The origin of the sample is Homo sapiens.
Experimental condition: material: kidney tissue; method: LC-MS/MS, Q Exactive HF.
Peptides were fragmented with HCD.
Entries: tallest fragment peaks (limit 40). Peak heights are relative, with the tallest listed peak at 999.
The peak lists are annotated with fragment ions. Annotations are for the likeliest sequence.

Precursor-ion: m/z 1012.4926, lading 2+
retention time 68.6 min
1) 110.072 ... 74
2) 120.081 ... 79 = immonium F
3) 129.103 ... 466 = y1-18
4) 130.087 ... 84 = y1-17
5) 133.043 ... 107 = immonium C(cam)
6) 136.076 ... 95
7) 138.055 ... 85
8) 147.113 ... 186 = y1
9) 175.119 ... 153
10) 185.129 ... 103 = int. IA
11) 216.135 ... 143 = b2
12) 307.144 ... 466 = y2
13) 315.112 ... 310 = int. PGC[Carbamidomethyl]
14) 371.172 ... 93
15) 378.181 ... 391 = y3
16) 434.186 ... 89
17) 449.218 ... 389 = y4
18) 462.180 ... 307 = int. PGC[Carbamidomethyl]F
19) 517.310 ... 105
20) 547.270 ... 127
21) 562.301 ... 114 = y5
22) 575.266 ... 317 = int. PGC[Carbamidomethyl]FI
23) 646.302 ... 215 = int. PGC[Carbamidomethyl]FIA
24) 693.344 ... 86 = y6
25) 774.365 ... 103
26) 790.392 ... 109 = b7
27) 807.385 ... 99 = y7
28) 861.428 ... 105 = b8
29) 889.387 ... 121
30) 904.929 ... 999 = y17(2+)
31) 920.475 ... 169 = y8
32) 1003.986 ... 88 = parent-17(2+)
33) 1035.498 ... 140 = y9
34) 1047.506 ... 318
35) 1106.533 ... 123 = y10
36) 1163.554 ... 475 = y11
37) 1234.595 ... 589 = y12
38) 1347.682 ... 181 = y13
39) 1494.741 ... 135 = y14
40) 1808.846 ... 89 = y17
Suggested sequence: SKPGC[Carbamidomethyl]FIAGADINMLAAC[Carbamidomethyl]K - 99%
Molecular formula: C86H142N24O26S3
Cleavages seen: 15 of 18
Protein: Trifunctional enzyme subunit alpha, mitochondrial (HADHA, P40939)
Organism: Homo sapiens
Observed mass: 2022.971 Da
Order taken from the database: S1-K2, P3-C5